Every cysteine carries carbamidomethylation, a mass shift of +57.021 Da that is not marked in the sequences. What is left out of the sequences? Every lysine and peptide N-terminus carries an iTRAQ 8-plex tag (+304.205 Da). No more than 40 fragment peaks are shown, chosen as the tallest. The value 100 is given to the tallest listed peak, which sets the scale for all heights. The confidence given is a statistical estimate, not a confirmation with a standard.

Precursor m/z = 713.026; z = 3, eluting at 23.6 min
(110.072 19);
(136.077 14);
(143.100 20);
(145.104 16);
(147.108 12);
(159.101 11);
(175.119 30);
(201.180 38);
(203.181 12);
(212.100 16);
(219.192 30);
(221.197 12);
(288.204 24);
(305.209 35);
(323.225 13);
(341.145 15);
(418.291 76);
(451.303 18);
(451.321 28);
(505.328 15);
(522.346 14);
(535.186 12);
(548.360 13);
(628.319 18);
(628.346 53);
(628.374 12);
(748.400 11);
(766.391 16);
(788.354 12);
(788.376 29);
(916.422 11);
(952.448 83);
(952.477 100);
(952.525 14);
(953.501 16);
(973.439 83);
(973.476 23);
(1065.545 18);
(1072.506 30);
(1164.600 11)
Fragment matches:
y1+ 175.119
y2+ 288.204
internal-PNE 341.145
b1+ 418.291
b2+ 505.328
y5+ 628.346
b4-H2O+ 748.400
y6+ 788.376
y7+ 916.422
b6+ 952.477
y8+ 973.439
b7+ 1065.545
y9+ 1072.506
Putative IDs:
1. ISCTADIVGQCPNELR: 99%
Modifications: only the fixed ones
Chemical formula: C81[13C]7H149N26[15N]O30S2
Bond coverage: 10 of 15
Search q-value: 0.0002
Species: Arachis hypogaea
Neutral mass: 2136.056 Da
Residues the ladder does not order: C3-D6, P12-E14

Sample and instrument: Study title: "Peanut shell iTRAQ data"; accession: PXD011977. Source organism: Arachis hypogaea. Digestion protease: trypsin. For these measurements the instrument was TripleTOF 5600.